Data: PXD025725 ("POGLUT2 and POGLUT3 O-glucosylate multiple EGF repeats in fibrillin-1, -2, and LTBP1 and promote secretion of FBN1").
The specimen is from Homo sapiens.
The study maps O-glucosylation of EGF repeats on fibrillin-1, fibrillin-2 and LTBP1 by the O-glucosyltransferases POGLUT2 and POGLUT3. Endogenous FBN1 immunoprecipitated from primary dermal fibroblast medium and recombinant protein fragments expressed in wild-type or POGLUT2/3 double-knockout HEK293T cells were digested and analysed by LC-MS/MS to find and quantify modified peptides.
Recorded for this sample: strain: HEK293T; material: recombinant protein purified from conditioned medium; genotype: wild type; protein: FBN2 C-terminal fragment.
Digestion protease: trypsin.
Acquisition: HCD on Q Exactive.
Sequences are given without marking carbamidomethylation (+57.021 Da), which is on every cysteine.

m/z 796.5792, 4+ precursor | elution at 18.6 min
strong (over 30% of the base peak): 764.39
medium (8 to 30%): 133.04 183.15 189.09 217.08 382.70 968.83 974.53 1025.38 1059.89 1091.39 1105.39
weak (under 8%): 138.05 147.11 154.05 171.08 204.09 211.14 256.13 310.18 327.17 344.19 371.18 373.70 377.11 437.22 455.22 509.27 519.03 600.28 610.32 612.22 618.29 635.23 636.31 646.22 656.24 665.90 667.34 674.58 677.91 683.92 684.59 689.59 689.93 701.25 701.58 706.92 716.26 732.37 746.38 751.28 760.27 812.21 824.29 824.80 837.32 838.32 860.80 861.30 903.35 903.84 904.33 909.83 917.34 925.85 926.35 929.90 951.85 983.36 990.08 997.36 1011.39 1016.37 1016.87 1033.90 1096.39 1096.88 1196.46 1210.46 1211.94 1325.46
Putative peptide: SECCCDGGRGWGHQCELCPLPGTAQYK (almost certain)
Calculated mass: 3182.2885 Da
Share of listed intensity explained: 71%
Protein match: Fibrillin-2 (FBN2, P35556)
Taxon: Homo sapiens
Neutral mass: 3182.288 Da
Matched peaks:
764.39	y7
1105.39	b18(2+)
183.15	int PL-CO
1025.38	b17(2+)
382.70	y7(2+)
133.04	immonium C(cam)
974.53	y9
968.83	b16(2+)
189.09	a2
217.08	b2
667.34	y6
646.22	b16(3+)
455.22	int PGTAQ
373.70	y7-H2O(2+)
683.92	b17(3+)
746.38	y7-H2O
1016.87	b17-NH3(2+)
1096.88	b18-NH3(2+)
618.29	int PGTAQY
1210.46	b20(2+)
211.14	int PL
377.11	b3
812.21	b6
509.27	y4
1096.39	b18-H2O(2+)
327.17	int PGTA
760.27	b13(2+)
256.13	int PGT
610.32	y5
147.11	y1
371.18	int LCP
1016.37	b17-H2O(2+)
310.18	y2
824.29	b14(2+)